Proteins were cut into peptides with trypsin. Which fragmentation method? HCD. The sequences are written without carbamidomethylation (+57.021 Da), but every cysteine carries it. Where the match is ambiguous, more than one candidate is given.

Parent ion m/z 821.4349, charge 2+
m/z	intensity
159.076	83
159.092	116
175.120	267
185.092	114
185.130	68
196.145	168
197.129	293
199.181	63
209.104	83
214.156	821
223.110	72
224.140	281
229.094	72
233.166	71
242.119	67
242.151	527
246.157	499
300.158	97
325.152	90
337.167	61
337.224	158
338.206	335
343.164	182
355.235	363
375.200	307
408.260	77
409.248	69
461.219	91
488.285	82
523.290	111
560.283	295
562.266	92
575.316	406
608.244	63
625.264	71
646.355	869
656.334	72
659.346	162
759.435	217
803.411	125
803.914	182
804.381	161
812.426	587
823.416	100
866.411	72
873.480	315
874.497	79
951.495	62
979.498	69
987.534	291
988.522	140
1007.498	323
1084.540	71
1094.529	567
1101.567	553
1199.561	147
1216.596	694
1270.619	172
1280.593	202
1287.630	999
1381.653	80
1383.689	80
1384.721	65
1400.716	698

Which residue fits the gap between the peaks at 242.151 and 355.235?
The residue mass of leucine or isoleucine (L/I) is 113.084, which matches the gap of 113.084.

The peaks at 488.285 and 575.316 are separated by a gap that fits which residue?
The two peaks differ by 87.031; this matches serine (S), residue mass 87.032.

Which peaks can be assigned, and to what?
1287.630  y12
646.355  y6
214.156  a2
1400.716  y13
1216.596  y11
812.426  precursor-H2O^2+
1101.567  y10
242.151  b2
246.157  y2
575.316  y5
355.235  b3
338.206  b3-NH3
873.480  y8
375.200  y3
987.534  y9
224.140  b2-H2O
175.120  y1
759.435  y7
337.224  b3-H2O
1199.561  y11-NH3
523.290  b5-H2O
300.158  LAD internal
159.076  AS internal
488.285  y4
1383.689  y13-NH3
408.260  b4-H2O
866.411  b8-NH3
229.094  NN internal
1084.540  y10-NH3
409.248  b4-NH3
185.130  LA internal

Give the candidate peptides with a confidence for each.
QLLADNNNIASIEAR
Certainty: confident
Not ruled out: none in contention